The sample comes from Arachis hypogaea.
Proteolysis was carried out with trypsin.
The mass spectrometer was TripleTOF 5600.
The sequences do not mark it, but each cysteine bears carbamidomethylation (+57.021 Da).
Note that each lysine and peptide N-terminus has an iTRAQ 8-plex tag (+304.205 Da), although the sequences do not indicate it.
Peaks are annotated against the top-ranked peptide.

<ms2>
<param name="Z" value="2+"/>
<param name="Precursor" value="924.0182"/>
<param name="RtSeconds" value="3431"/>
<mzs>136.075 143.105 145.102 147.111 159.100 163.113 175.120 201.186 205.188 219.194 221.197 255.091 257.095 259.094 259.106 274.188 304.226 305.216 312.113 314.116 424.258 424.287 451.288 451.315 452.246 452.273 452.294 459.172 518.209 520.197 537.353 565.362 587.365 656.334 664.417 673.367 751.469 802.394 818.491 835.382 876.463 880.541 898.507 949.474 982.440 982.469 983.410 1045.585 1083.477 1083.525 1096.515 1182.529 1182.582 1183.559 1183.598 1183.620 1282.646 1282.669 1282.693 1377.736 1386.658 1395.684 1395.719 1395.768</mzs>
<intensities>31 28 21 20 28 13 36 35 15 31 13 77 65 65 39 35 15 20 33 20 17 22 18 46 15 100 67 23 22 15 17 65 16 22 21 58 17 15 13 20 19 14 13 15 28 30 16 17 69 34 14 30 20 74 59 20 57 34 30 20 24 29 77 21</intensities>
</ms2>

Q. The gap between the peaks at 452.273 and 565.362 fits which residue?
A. It works out to 113.089, which fits leucine or isoleucine (L/I) (residue mass 113.084).

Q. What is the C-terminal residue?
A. R, that is, arginine.

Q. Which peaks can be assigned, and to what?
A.
y1: 175.120
y2: 274.188
y7: 673.367
y8: 802.394
y9: 949.474
y11: 1183.559
y12: 1282.646
y13: 1395.719
b1: 452.273
b2: 565.362
b4: 751.469
b6: 1045.585
y7-NH3: 656.334
y13-H2O: 1377.736
a1: 424.287

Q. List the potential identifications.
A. FIVSFFEGGVGEVR, firm, 99%

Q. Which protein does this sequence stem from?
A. SMP-30/Gluconolactonase/LRE-like region domain-containing protein (Ahy_B09g096037, A0A444XHY4), residues 61 to 74; number of other genes with the same peptide: 1.